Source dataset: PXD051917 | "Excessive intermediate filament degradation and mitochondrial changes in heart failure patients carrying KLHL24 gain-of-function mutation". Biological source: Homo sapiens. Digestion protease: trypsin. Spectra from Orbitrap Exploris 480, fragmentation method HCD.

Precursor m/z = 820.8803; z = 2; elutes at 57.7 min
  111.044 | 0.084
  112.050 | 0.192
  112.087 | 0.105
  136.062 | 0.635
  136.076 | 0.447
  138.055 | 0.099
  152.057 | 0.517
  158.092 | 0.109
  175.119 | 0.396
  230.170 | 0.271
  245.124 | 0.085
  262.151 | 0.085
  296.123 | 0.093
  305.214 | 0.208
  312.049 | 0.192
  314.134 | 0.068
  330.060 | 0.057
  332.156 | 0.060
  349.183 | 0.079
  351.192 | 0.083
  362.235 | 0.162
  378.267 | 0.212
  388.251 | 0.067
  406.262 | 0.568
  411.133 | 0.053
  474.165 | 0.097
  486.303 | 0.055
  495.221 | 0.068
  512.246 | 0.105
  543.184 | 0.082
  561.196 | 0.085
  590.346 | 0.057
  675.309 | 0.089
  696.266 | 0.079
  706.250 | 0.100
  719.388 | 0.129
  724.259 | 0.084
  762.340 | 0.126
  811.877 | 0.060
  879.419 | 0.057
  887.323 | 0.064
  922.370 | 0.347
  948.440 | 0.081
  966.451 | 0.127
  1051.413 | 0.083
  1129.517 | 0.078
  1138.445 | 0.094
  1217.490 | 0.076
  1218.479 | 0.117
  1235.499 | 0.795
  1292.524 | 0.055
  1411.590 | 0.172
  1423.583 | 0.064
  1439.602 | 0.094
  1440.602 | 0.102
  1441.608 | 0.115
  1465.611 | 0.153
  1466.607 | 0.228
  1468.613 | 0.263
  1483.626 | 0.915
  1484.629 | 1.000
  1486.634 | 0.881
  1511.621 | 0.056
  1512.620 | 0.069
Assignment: [TMTpro]-TPSEC[Carbamidomethyl]SYYSSR
Probability: 0.99
PTMs: a TMTpro tag on the N-terminus and carbamidomethylation on C5 | Molecular formula: C63[13C]7H106N16[15N]2O25S | Share of listed intensity explained: 44% | Bond coverage: 10 of 10 | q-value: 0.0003 | Source protein: Leucine-rich repeat flightless-interacting protein 2 (LRRFIP2, Q9Y608) | Protein positions: 219-229 | Organism: Homo sapiens | Neutral mass: 1639.746 Da
Explained peaks: y1 = 175.119 | y2 = 262.151 | y3 = 349.183 | y4 = 512.246 | y5 = 675.309 | y6 = 762.340 | y7 = 922.370 | y8 = 1051.413 | y9 = 1138.445 | y10 = 1235.499 | b1 = 406.262 | b3 = 590.346 | b4 = 719.388 | b5 = 879.419 | b6 = 966.451 | b7 = 1129.517 | y1-NH3 = 158.092 | y2-NH3 = 245.124 | y3-NH3 = 332.156 | y4-NH3 = 495.221 | y10-H2O = 1217.490 | y10-NH3 = 1218.479 | b6-H2O = 948.440 | a1 = 378.267 | parent-H2O^2 = 811.877 | internal PSE-H2O = 296.123 | internal PSE = 314.134 | internal C[Carbamidomethyl]SY = 411.133 | internal PSEC[Carbamidomethyl] = 474.165 | internal PSEC[Carbamidomethyl]S = 561.196 | internal PSEC[Carbamidomethyl]SY = 724.259 | R-NH3 immonium = 112.087 | Y immonium = 136.076 | tag ion = 305.214